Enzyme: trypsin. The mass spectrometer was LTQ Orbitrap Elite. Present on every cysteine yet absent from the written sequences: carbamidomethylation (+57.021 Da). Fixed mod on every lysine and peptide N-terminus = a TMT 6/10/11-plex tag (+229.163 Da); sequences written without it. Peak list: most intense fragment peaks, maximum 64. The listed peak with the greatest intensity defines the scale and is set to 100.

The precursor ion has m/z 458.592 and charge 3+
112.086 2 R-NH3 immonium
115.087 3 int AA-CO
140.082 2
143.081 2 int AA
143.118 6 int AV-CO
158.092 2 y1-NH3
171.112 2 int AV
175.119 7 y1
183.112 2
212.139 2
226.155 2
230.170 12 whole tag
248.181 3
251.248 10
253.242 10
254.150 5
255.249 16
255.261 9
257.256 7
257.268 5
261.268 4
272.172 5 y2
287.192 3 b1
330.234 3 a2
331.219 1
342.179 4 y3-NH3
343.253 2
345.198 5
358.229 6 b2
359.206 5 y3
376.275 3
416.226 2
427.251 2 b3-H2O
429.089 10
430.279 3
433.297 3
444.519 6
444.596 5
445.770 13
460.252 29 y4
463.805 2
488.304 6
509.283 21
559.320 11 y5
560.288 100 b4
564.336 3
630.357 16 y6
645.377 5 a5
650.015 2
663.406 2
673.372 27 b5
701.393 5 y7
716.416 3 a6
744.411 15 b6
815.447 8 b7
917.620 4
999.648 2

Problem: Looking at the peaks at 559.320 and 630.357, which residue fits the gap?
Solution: The two peaks differ by 71.037; this matches alanine (A), residue mass 71.037.

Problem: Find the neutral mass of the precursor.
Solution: Using (m/z − 1.00728) × 3, the mass is 1372.754 Da.

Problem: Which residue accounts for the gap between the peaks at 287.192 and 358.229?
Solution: Taking the difference yields 71.037, in agreement with alanine (A), residue mass 71.037.

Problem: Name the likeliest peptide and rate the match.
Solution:
1. GASDLAAVTSPR 99%

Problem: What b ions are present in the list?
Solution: b1, b2, b4, b5, b6 and b7.